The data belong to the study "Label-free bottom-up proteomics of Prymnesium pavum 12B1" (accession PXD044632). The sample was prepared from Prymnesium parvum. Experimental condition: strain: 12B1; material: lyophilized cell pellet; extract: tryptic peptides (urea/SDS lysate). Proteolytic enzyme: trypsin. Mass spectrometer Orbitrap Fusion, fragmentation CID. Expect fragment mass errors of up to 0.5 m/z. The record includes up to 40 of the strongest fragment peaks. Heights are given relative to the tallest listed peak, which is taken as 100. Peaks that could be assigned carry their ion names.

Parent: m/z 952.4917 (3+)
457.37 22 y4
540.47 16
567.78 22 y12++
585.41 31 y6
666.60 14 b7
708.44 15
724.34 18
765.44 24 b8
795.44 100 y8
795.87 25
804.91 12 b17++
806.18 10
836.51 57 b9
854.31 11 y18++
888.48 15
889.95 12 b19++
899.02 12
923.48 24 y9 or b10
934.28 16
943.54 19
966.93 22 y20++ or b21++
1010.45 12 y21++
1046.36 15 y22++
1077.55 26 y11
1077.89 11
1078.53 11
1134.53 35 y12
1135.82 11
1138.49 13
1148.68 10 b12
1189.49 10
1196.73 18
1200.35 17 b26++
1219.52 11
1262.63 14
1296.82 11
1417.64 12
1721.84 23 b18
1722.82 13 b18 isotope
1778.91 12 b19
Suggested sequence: IGPQGNVVASPQTSGQSLGPGQPLGAGQPR [fairly high, 90%]
Chemical formula: C121H199N39O41; Monoisotopic mass: 2854.4686 Da; Mass error: -5.4 ppm; Share of listed intensity explained: 66%; Taxon: Prymnesium parvum; Order not fixed by the main ion series: I1-V7, S10-Q12, T13-S17, P20-Q22, P23-L24, G25-A26, G27-R30